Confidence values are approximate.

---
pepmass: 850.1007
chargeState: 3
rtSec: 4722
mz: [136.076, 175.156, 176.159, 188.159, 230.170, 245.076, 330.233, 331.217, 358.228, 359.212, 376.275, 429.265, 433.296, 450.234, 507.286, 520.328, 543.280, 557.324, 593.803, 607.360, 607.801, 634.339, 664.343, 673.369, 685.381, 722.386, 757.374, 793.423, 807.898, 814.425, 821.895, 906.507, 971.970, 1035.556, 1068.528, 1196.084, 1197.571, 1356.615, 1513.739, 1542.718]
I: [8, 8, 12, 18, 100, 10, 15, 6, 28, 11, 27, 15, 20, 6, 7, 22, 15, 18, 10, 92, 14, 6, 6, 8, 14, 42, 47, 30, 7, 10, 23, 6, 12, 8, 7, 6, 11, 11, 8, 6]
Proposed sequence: [TMT6plex]-QAQQERDELADEIAN[Deamidated]SSGK[TMT6plex] - near certain, 99%
Chemical formula: C99[13C]8H176N28[15N]2O41 | Precursor mass error: -0.6 ppm | Intensity explained: 81% | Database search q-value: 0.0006 | From protein: Myosin-9 (MYH9, P35579) | Taxon: Homo sapiens | Precursor neutral mass: 2547.280 Da
Fragment assignments: 230.170 -> whole tag; 245.076 -> int DE; 330.233 -> a1; 358.228 -> b1; 376.275 -> y1; 429.265 -> b2; 433.296 -> y2; 520.328 -> y3; 543.280 -> b7^2; 557.324 -> b3; 607.360 -> y4; 607.801 -> b8^2; 664.343 -> b9^2; 685.381 -> b4; 722.386 -> y5; 757.374 -> b11^2; 793.423 -> y6; 814.425 -> b5; 821.895 -> b12^2; 906.507 -> y7; 1035.556 -> y8; 1068.528 -> b7-NH3; 1197.571 -> b8-NH3; 1513.739 -> b11

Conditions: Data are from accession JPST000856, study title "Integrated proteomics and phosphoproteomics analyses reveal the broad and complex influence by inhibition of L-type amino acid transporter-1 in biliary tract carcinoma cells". The sample analysed here came from Homo sapiens. Sample details: strain: KKU-213; material: biliary tract cancer cells; extract: whole proteome. Digestion protease: trypsin. What were the spectra measured on? Q Exactive.